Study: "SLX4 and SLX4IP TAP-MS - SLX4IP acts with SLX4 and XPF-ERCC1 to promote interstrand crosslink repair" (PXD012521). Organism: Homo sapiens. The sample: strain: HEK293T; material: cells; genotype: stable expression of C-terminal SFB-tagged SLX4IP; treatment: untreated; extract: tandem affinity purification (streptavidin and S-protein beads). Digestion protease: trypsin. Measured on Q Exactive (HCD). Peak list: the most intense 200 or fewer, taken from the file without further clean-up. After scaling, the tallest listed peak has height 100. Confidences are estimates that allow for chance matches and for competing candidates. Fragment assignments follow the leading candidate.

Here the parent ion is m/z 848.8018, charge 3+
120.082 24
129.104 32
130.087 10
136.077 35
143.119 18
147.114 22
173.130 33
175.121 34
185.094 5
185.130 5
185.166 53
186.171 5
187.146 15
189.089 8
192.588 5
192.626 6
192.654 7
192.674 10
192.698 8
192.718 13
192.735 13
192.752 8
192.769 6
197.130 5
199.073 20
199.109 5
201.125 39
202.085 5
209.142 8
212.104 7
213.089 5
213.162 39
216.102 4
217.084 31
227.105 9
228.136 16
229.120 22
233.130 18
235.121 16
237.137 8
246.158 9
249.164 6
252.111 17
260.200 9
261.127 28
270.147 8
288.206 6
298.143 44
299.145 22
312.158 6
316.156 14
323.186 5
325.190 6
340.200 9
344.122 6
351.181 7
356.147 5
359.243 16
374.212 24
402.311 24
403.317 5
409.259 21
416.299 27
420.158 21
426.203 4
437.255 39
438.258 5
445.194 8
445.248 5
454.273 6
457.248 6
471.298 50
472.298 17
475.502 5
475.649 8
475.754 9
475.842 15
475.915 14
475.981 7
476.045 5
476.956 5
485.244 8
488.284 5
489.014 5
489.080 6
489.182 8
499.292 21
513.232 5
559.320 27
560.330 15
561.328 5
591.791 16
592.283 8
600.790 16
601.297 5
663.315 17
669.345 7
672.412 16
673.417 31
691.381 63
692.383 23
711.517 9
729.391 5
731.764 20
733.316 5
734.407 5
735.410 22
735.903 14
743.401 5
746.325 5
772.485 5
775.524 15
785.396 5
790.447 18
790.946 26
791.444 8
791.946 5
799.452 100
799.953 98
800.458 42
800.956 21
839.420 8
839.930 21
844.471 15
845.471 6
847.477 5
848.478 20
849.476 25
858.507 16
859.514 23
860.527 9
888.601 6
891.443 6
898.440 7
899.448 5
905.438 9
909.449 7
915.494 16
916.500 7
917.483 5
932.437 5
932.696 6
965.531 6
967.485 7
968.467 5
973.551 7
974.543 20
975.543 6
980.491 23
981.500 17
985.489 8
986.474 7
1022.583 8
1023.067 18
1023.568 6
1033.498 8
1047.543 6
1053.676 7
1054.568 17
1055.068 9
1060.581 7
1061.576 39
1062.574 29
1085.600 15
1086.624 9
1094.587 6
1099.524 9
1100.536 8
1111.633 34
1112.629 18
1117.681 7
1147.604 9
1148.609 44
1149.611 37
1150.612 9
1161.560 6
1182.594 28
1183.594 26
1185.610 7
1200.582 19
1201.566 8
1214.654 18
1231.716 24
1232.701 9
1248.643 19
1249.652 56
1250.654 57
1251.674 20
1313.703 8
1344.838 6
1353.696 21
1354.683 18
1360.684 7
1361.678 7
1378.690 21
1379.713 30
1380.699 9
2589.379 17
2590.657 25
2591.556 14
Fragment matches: y1-H2O 129.104, y1-NH3 130.087, Imm-Y 136.077, y1 147.114, a2 173.130, b2 201.125, y2 260.200, y3 402.311, y3 isotope 403.317, a4 409.259, b4 437.255, b4 isotope 438.258, b11-H2O(2+) 591.791, b11-NH3(2+) 592.283, b11(2+) 600.790, b11(2+) isotope 601.297, y6-CH4SO 711.517, y6 775.524, y7 888.601, b8 898.440, b8 isotope 899.448, b9-H2O 967.485, b9-NH3 968.467, b9 985.489, y9-CH4SO 1053.676, y18(2+) 1054.568, y18(2+) isotope 1055.068, b10 1099.524, b10 isotope 1100.536, y9 1117.681, b11 1200.582, y10 1231.716
Likeliest peptide: SIVHPSYNSNTLNNDIM(ox)LIK(me)LK (40%)
Precursor neutral mass: 2543.384 Da